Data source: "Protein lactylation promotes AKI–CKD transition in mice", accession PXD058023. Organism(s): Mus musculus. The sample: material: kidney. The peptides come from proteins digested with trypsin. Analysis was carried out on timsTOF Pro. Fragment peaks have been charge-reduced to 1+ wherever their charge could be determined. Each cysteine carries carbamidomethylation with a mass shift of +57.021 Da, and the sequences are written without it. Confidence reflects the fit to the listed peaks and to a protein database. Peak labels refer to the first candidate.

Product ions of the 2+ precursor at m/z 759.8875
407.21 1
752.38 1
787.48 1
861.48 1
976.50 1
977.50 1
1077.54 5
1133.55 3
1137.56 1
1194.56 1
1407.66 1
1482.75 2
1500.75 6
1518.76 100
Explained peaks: 1518.76 (parent); 1077.54 (y8); 977.50 (y7 13C); 976.50 (y7); 861.48 (y6)
Peptide: GPSTVTDLEETK(+86.04)R (prob. 35%)